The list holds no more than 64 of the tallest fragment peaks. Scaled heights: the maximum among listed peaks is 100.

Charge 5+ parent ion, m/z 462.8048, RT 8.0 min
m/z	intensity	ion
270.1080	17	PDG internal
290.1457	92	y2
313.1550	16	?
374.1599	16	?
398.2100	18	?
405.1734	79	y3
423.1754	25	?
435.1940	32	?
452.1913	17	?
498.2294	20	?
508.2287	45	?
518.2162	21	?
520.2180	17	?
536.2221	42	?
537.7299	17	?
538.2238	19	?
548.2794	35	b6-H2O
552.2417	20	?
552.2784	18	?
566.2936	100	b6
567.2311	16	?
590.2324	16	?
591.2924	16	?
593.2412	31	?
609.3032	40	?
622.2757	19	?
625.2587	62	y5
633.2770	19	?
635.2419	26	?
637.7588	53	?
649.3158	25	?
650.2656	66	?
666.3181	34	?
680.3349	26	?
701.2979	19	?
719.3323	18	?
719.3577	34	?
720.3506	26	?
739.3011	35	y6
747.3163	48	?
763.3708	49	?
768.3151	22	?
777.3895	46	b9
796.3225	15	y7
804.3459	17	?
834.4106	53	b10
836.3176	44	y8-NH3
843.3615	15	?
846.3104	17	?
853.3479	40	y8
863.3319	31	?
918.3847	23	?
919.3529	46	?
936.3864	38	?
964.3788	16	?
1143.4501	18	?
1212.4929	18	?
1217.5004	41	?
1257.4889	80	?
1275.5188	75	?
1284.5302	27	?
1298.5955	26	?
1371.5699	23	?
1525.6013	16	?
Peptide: APKPDGPGGGPGGSH[Carbamidomethyl]MGGNYGDDR (prob. 20%); else APKPDGPGGGPGGSHM[Carbamidomethyl]GGNYGDDR (prob. 10%)
Positional isomers that this scan does not fully resolve.

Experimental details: Sample from Mus musculus. Experimental condition: material: bone marrow myeloma cells; treatment: immunoprecipitation with anti-YBX1 antibody; extract: YBX1 immunoprecipitate, in-gel trypsin digest. The protein sample was treated with trypsin for digestion. Setup: Q Exactive HF, CID.